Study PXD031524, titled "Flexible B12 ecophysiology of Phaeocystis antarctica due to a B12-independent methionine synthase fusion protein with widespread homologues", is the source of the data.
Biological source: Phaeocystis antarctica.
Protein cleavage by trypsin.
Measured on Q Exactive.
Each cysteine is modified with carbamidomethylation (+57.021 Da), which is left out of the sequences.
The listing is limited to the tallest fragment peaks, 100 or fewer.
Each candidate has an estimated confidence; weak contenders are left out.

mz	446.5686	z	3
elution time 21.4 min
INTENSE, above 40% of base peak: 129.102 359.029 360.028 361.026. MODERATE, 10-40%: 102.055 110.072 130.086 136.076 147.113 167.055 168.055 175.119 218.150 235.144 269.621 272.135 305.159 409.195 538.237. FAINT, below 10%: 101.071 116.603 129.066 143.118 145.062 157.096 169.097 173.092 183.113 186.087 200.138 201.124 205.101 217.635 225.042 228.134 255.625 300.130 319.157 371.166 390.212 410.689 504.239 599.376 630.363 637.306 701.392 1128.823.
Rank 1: DRHEVAGQNLAK [firm]
Mods: none | Elemental formula: C55H92N20O19 | Mass error: -0.6 ppm | Explained intensity: 44% | Bonds covered: 8 of 11 | Protein's organism: Phaeocystis antarctica
Assigned peaks:
101.071: imm(Q)
102.055: imm(E)
110.072: imm(H)
129.102: y1-H2O
130.086: y1-NH3
147.113: y1
200.138: y2-H2O
201.124: y2-NH3
205.101: b3 2+
218.150: y2
228.134: int. VAG
269.621: b4 2+
272.135: b2
300.130: int. GQN
319.157: b5 2+
371.166: int. AGQN
409.195: b3
504.239: b9 2+
538.237: b4
630.363: y6
637.306: b5
701.392: y7